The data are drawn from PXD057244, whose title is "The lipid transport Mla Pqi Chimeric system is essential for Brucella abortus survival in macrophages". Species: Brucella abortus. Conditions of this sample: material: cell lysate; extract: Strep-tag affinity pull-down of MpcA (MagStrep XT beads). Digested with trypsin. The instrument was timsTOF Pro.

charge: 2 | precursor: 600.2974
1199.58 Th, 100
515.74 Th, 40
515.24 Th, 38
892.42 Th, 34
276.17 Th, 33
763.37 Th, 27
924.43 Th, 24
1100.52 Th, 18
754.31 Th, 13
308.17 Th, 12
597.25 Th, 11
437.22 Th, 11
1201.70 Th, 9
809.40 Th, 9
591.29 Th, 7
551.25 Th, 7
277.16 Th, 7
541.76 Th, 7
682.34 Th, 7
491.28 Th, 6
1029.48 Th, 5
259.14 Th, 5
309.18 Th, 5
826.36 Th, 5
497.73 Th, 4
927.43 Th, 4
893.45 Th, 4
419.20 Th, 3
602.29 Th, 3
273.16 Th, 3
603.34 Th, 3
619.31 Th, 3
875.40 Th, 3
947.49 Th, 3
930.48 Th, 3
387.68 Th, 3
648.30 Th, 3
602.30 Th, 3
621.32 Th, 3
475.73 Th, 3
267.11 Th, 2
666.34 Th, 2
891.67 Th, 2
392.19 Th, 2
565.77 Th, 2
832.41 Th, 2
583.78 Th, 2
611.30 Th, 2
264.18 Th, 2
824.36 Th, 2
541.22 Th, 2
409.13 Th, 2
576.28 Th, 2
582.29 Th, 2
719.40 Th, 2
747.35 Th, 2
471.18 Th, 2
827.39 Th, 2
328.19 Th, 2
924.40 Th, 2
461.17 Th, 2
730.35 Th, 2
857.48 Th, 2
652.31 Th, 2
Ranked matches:
- VAHEC[Carbamidomethyl]IVDTR - 99%
Monoisotopic mass: 1198.5765 Da
Precursor mass error: +3.2 ppm
Matched intensity: 74%
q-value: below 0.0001
Protein match: Glycine dehydrogenase (decarboxylating) (gcvP, P62920)
Position in protein: 782-791
Measured neutral mass: 1198.580 Da
Order not fixed by the main ion series: I6-V7, T9-R10
Peak annotations:
1199.58 Th, 100 "parent"
515.74 Th, 40 "y8++ M+1"
515.24 Th, 38 "y8++"
892.42 Th, 34 "y7"
276.17 Th, 33 "y2"
763.37 Th, 27 "y6"
924.43 Th, 24 "b8"
1100.52 Th, 18 "y9"
754.31 Th, 13 "unknown"
308.17 Th, 12 "b3"
597.25 Th, 11 "b5"
437.22 Th, 11 "b4"
1201.70 Th, 9 "unknown"
809.40 Th, 9 "b7"
591.29 Th, 7 "parent-H2O++"
551.25 Th, 7 "unknown"
277.16 Th, 7 "unknown"
541.76 Th, 7 "y9-H2O++"
682.34 Th, 7 "unknown"
491.28 Th, 6 "unknown"
1029.48 Th, 5 "y8"
259.14 Th, 5 "y2-NH3"
309.18 Th, 5 "unknown"
826.36 Th, 5 "unknown"
497.73 Th, 4 "unknown"
927.43 Th, 4 "unknown"
893.45 Th, 4 "unknown"
419.20 Th, 3 "b4-H2O"
602.29 Th, 3 "unknown"
273.16 Th, 3 "unknown"
603.34 Th, 3 "y5"
619.31 Th, 3 "unknown"
875.40 Th, 3 "y7-NH3"
947.49 Th, 3 "unknown"
930.48 Th, 3 "unknown"
387.68 Th, 3 "unknown"
648.30 Th, 3 "unknown"
602.30 Th, 3 "unknown"
621.32 Th, 3 "unknown"
475.73 Th, 3 "unknown"
267.11 Th, 2 "int. HE"
666.34 Th, 2 "unknown"
891.67 Th, 2 "unknown"
392.19 Th, 2 "unknown"
565.77 Th, 2 "unknown"
832.41 Th, 2 "unknown"
583.78 Th, 2 "unknown"
611.30 Th, 2 "unknown"
264.18 Th, 2 "unknown"
824.36 Th, 2 "unknown"
541.22 Th, 2 "unknown"
409.13 Th, 2 "unknown"
576.28 Th, 2 "unknown"
582.29 Th, 2 "unknown"
719.40 Th, 2 "unknown"
747.35 Th, 2 "unknown"
471.18 Th, 2 "unknown"
827.39 Th, 2 "unknown"
328.19 Th, 2 "int. IVD"
924.40 Th, 2 "unknown"
461.17 Th, 2 "unknown"
730.35 Th, 2 "unknown"
857.48 Th, 2 "unknown"
652.31 Th, 2 "unknown"